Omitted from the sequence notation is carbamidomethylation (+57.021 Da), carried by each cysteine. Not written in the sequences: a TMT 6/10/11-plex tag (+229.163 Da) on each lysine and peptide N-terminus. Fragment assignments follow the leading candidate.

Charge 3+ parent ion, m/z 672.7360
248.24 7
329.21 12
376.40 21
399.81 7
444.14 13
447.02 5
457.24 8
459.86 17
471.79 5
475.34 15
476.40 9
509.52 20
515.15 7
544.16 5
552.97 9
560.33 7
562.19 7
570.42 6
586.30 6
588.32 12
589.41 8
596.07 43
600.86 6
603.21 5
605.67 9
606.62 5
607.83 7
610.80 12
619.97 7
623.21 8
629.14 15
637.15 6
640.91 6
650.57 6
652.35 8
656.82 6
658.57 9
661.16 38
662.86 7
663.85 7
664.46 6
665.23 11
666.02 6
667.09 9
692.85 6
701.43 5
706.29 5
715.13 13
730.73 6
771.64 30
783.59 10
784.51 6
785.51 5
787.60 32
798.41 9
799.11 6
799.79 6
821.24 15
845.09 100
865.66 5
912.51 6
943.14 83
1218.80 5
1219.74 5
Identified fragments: 376.40 (y1 +K), 475.34 (y2 +V), 588.32 (y3 +L), 701.43 (y4 +I), 798.41 (y5 +P), 399.81 (y5 2+), 912.51 (y6 +N), 459.86 (b6 2+), 509.52 (b7 2+ +V), 552.97 (b8 2+ +S), 658.57 (b10 2+ +NP), 715.13 (b11 2+ +I), 821.24 (b13 2+ +LV), 570.42 (y3-H2O), 771.64 (b12 2+ or y12-NH3 2+), 667.09 (precursor-H2O 3+)
Ranking:
* NNLEFAVSNPILVK [0.99]
Modified residues: only the fixed ones
Molecular formula: C87[13C]8H156N20[15N]2O25
Precursor error: +2.0 ppm
Protein match: Trafficking protein particle complex subunit 13 (PAPYR_2896, A0ABQ8UNB9)
Residues: 170-183

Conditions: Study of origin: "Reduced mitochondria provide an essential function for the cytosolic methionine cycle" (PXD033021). Organism: Paratrimastix pyriformis. Recorded for this sample: material: cells; tmt channels: differential centrifugation subcellular fractions (LOPIT). Cleaved with trypsin. These are CID spectra acquired on Orbitrap Fusion. Expect fragment mass errors of up to 0.5 m/z.